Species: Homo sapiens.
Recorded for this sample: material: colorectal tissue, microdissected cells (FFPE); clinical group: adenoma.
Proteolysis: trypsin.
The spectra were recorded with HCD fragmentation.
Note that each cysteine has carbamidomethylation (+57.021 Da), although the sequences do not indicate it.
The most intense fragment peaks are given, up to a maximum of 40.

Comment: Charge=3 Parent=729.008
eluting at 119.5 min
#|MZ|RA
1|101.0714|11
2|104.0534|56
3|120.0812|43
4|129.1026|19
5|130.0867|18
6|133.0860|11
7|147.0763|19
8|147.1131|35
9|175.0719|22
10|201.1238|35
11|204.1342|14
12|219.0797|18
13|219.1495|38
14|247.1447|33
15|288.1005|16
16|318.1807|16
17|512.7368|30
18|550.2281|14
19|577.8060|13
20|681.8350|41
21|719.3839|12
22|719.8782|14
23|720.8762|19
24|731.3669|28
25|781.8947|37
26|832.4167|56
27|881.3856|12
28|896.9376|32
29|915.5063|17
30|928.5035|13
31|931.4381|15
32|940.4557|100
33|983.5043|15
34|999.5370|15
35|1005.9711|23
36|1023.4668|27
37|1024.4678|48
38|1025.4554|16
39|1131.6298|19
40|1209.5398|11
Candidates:
1. SSMSETTVGVVCRQLGCADK: 0.90
Elemental formula: C86H149N27O33S3; Calculated mass: 2183.9973 Da; Explained intensity: 58%; Protein: Scavenger receptor cysteine-rich type 1 protein M130 (CD163, Q86VB7); Precursor neutral mass: 2184.002 Da
Assignments:
101.07,imm Q
104.05,imm M
129.10,y1-H2O
130.09,y1-NH3
147.08,a2
147.11,y1
175.07,b2
201.12,internal TV
219.08,internal SM
288.10,b3-H2O
550.23,y5
681.84,y12++
731.37,y13++
781.89,y14++
832.42,y15++
896.94,y16++
931.44,y17-H2O++
940.46,y17++
1005.97,y18++